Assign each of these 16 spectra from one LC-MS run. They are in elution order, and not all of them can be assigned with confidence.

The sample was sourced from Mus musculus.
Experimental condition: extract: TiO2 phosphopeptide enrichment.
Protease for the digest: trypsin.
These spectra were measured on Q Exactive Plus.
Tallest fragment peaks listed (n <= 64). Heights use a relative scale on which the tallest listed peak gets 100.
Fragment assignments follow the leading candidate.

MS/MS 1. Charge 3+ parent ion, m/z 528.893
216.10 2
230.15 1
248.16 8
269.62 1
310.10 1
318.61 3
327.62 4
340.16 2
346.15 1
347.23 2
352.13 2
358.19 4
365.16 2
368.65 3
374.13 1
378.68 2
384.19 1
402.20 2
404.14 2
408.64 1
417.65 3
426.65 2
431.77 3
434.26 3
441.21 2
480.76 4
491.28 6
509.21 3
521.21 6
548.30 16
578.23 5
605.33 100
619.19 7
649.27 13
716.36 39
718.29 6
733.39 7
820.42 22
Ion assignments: 248.16 -> y2, 347.23 -> y3, 434.26 -> y4, 491.28 -> y5, 548.30 -> y6, 605.33 -> y7, 733.39 -> y8, 820.42 -> y9, 426.65 -> b8^2, 230.15 -> y2-H2O, 716.36 -> y8-NH3, 358.19 -> y8-H2O^2, 402.20 -> y9-NH3^2, 365.16 -> b4-H3PO4, 619.19 -> b6-H2O, 310.10 -> b6-H2O^2, 374.13 -> b7-H2O^2, 417.65 -> b8-H2O^2, 216.10 -> int(SQ)
Top hit: ASS[Phospho]HSSQSQGGGSVTK (uncertain); alternatively AS[Phospho]SHSSQSQGGGSVTK (uncertain); alternatively ASSHS[Phospho]SQSQGGGSVTK (outside chance); alternatively ASSHSS[Phospho]QSQGGGSVTK (outside chance)
The doubt is over which residue is modified.
Protein's organism: Mus musculus

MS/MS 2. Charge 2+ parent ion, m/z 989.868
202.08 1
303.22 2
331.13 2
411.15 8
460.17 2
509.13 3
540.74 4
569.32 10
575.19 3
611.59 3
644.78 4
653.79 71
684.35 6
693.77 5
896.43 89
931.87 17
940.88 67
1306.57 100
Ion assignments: 303.22 -> y2, 569.32 -> y4, 684.35 -> y5, 896.43 -> y7, 202.08 -> b2, 331.13 -> b3, 460.17 -> b4, 540.74 -> y9-H3PO4^2, 1306.57 -> y11-H3PO4, 653.79 -> y11-H3PO4^2, 693.77 -> y11-H2O^2, 940.88 -> precursor-H3PO4^2, 509.13 -> int(DPES[Phospho])
Top hit: SNEEDPES[Phospho]DPDDHEKR (secure)
Share of listed intensity explained: 91%; Protein's organism: Mus musculus

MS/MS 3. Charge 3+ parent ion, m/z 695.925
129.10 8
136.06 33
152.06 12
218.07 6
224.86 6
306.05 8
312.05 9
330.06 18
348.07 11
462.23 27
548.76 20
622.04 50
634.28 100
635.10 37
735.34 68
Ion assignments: 462.23 -> y4, 634.28 -> y6, 735.34 -> y7
Top hit: AKTTQEGS[Phospho]S[Phospho]ADDTGDTEGR (outside chance); alternatively AKT[Phospho]TQEGSS[Phospho]ADDTGDTEGR (outside chance); alternatively AKTT[Phospho]QEGSS[Phospho]ADDTGDTEGR (outside chance); alternatively AKT[Phospho]TQEGS[Phospho]SADDTGDTEGR (outside chance)
The doubt is over which residue is modified.

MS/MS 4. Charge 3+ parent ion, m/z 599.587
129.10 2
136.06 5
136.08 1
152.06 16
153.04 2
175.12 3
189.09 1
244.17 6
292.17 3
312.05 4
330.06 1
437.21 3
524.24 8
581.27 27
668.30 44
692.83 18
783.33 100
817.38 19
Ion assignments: 175.12 -> y1, 437.21 -> y3, 524.24 -> y4, 581.27 -> y5, 668.30 -> y6, 783.33 -> y7, 292.17 -> b2, 817.38 -> b8-H3PO4, 136.08 -> immonium Y
Top hit: KYS[Phospho]PSSQGVDSGSFDR (favoured); alternatively KYSPSS[Phospho]QGVDSGSFDR (outside chance); alternatively KYSPS[Phospho]SQGVDSGSFDR (outside chance)
The doubt is over which residue is modified.
Protein's organism: Mus musculus

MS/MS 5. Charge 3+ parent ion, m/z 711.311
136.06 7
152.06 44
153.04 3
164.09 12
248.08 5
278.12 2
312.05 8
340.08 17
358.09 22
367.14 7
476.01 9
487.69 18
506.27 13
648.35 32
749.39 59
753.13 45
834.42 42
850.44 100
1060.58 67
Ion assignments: 506.27 -> y4, 648.35 -> y6, 749.39 -> y7, 850.44 -> y8, 1060.58 -> y10, 367.14 -> b3, 834.42 -> y16-H3PO4^2, 487.69 -> b9-H3PO4^2
Top hit: DNHSQADHS[Phospho]PLTTAAPFSR (favoured); alternatively DNHS[Phospho]QADHSPLTTAAPFSR (outside chance)
The doubt is over which residue is modified.

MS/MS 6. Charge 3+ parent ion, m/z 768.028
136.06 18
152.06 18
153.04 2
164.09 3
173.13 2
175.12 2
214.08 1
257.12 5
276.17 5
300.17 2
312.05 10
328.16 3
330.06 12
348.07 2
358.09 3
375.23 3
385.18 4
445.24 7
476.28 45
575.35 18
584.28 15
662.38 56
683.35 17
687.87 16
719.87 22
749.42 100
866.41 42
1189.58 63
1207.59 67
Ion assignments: 175.12 -> y1, 276.17 -> y2, 375.23 -> y3, 476.28 -> y4, 575.35 -> y5, 662.38 -> y6, 749.42 -> y7, 257.12 -> b4, 328.16 -> b5, 385.18 -> b6, 584.28 -> b8, 683.35 -> b9, 445.24 -> y9-H3PO4^2, 1207.59 -> y13-H3PO4, 866.41 -> b12-H2O, 300.17 -> a5
Top hit: AAGGAGAQVGGSISSGSS[Phospho]ASSVTVTR (uncertain); alternatively AAGGAGAQVGGSISSGS[Phospho]SASSVTVTR (outside chance); alternatively AAGGAGAQVGGSISS[Phospho]GSSASSVTVTR (outside chance)
The doubt is over which residue is modified.

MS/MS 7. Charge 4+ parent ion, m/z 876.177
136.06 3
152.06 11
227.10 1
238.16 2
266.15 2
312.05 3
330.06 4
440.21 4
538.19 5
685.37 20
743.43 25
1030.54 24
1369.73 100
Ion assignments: 743.43 -> y6, 1030.54 -> y9, 1369.73 -> y12, 685.37 -> y12^2, 227.10 -> int(PE)
Top hit: SDS[Phospho]PVPTAPTSSGPKPSTTSVAPELATDPELEKK (outside chance); alternatively SDSPVPTAPTSSGPKPSTTS[Phospho]VAPELATDPELEKK (outside chance); alternatively SDSPVPTAPTSSGPKPS[Phospho]TTSVAPELATDPELEKK (outside chance); alternatively SDSPVPTAPTS[Phospho]SGPKPSTTSVAPELATDPELEKK (outside chance)
The doubt is over which residue is modified.

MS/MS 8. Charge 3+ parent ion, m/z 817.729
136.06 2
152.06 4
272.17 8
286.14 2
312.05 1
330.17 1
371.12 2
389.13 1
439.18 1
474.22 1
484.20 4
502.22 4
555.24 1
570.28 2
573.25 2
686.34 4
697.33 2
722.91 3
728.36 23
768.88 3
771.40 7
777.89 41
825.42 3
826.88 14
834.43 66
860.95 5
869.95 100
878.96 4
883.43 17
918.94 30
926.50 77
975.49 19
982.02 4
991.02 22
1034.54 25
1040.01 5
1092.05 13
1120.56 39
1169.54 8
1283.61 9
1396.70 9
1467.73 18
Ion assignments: 272.17 -> y2, 697.33 -> y12^2, 826.88 -> y14^2, 883.43 -> y15^2, 918.94 -> y16^2, 975.49 -> y17^2, 1040.01 -> y18^2, 1169.54 -> y21^2, 286.14 -> b3, 502.22 -> b5, 686.34 -> b7, 728.36 -> y13-H3PO4^2, 777.89 -> y14-H3PO4^2, 834.43 -> y15-H3PO4^2, 869.95 -> y16-H3PO4^2, 926.50 -> y17-H3PO4^2, 991.02 -> y18-H3PO4^2, 1034.54 -> y19-H3PO4^2, 1092.05 -> y20-H3PO4^2, 1120.56 -> y21-H3PO4^2, 484.20 -> b5-H2O, 474.22 -> a5, 330.17 -> int(SEL), 389.13 -> int(GDSE)
Top hit: LGDSELALVC[Carbamidomethyl]SQRPASLSQS[Phospho]PR (favoured); alternatively LGDSELALVC[Carbamidomethyl]SQRPASLS[Phospho]QSPR (outside chance); alternatively LGDSELALVC[Carbamidomethyl]SQRPAS[Phospho]LSQSPR (outside chance)
The doubt is over which residue is modified.
Protein's organism: Mus musculus

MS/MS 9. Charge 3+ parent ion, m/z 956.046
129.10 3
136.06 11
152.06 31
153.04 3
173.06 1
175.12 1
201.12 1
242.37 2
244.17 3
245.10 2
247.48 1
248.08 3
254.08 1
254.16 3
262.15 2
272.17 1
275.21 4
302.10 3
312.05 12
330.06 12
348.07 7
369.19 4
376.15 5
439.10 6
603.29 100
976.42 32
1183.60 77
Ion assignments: 275.21 -> y2, 1183.60 -> y9, 254.16 -> b2, 369.19 -> b3, 603.29 -> b5, 976.42 -> b8, 129.10 -> y1-H2O, 245.10 -> int(PM[Oxidation]), 376.15 -> int(PDY)
Top hit: RPDYAPM[Oxidation]ES[Phospho]S[Phospho]DEEDEEFQFIKK (probable)
Share of listed intensity explained: 70%; Protein's organism: Mus musculus

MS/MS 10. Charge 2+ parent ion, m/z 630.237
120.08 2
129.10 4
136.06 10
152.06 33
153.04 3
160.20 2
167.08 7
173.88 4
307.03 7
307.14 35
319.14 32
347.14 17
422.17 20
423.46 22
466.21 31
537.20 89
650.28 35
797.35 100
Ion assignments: 307.14 -> y2, 422.17 -> y3, 537.20 -> y4, 650.28 -> y5, 797.35 -> y6, 129.10 -> y1-H2O, 120.08 -> immonium F
Top hit: [Gln->pyro-Glu]-QSS[Phospho]PFLDDC[Carbamidomethyl]K (favoured); alternatively [Gln->pyro-Glu]-QS[Phospho]SPFLDDC[Carbamidomethyl]K (outside chance)
The doubt is over which residue is modified.
Protein's organism: Mus musculus

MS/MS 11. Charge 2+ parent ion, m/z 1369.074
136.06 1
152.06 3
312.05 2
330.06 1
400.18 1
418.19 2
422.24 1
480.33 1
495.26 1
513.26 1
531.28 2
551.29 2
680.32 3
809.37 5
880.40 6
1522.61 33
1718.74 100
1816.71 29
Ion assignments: 422.24 -> y3, 551.29 -> y4, 680.32 -> y5, 809.37 -> y6, 880.40 -> y7, 1816.71 -> y15, 418.19 -> b4, 531.28 -> b5, 1522.61 -> y13-H3PO4, 1718.74 -> y15-H3PO4, 400.18 -> b4-H2O, 513.26 -> b5-H2O
Top hit: TTQSLQDFPVADS[Phospho]EEEAEEEFQK (probable)
Share of listed intensity explained: 95%; Protein's organism: Mus musculus

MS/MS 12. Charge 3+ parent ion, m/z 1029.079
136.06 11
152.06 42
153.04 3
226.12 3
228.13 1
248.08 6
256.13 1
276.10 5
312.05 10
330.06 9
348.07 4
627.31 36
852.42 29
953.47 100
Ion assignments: none
Top hit: no confident match

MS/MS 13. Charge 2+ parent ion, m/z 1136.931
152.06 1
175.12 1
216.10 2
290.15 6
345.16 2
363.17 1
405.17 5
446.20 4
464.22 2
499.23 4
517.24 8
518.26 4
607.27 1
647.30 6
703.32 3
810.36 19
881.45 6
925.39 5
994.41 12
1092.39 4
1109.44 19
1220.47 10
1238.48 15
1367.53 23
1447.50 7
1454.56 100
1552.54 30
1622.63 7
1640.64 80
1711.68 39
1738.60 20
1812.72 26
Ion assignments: 175.12 -> y1, 290.15 -> y2, 405.17 -> y3, 518.26 -> y4, 647.30 -> y5, 810.36 -> y6, 925.39 -> y7, 1092.39 -> y8, 1552.54 -> y12, 1738.60 -> y13, 216.10 -> b2, 363.17 -> b3, 464.22 -> b4, 994.41 -> y8-H3PO4, 1109.44 -> y9-H3PO4, 1238.48 -> y10-H3PO4, 1367.53 -> y11-H3PO4, 1447.50 -> y11-H2O, 1454.56 -> y12-H3PO4, 1640.64 -> y13-H3PO4, 1711.68 -> y14-H3PO4, 1812.72 -> y15-H3PO4, 345.16 -> b3-H2O, 446.20 -> b4-H2O, 517.24 -> b5-H2O, 703.32 -> b6-H2O
Top hit: NTFTAWSEEDS[Phospho]DYEIDDR (secure)
Share of listed intensity explained: 94%; Protein's organism: Mus musculus

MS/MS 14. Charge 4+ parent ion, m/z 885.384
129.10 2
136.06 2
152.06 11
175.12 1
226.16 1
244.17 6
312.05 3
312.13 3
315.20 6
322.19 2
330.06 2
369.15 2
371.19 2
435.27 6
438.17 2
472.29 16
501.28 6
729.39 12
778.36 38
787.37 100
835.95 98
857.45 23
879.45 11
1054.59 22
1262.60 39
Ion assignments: 244.17 -> y2, 315.20 -> y3, 501.28 -> y4, 729.39 -> y6, 857.45 -> y7, 129.10 -> y1-H2O, 226.16 -> y2-H2O, 371.19 -> int(ELQ)
Top hit: VVKPT[Phospho]PIADHDSESDDEEDS[Phospho]LELQEVWAPK (outside chance); alternatively VVKPT[Phospho]PIADHDS[Phospho]ESDDEEDSLELQEVWAPK (outside chance); alternatively VVKPT[Phospho]PIADHDSES[Phospho]DDEEDSLELQEVWAPK (outside chance); alternatively VVKPTPIADHDS[Phospho]ESDDEEDS[Phospho]LELQEVWAPK (outside chance)
The doubt is over which residue is modified.

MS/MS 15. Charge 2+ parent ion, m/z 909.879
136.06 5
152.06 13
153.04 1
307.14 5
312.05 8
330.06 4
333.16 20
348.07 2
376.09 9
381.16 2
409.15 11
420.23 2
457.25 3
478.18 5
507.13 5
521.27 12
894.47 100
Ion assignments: 307.14 -> y2, 420.23 -> y3, 521.27 -> y4, 894.47 -> y7, 376.09 -> b3, 507.13 -> b4, 409.15 -> b4-H3PO4
Top hit: [Gln->pyro-Glu]-QPS[Phospho]MSEAMPLYTLC[Carbamidomethyl]K (probable)
Share of listed intensity explained: 70%; Protein's organism: Mus musculus

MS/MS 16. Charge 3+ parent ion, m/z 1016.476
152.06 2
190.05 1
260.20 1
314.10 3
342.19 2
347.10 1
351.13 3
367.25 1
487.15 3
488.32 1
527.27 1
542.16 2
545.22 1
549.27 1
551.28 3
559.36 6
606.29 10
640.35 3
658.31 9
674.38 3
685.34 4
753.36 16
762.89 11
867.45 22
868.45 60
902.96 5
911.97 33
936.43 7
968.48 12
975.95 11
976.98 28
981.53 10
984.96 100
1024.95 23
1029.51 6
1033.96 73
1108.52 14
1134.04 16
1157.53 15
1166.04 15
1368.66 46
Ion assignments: 488.32 -> y4, 559.36 -> y5, 674.38 -> y6, 1033.96 -> y18^2, 545.22 -> b5, 658.31 -> b6, 868.45 -> b8, 981.53 -> b9, 936.43 -> y17-H3PO4^2, 984.96 -> y18-H3PO4^2, 1024.95 -> y18-H2O^2, 342.19 -> int(PML), 551.28 -> int(PPQLD)
Top hit: MGQPMLPILPPQLDSNDSET[Phospho]EDATVLR (uncertain); alternatively MGQPMLPILPPQLDSNDS[Phospho]ETEDATVLR (uncertain); alternatively MGQPMLPILPPQLDS[Phospho]NDSETEDATVLR (outside chance)
The doubt is over which residue is modified.
Protein's organism: Mus musculus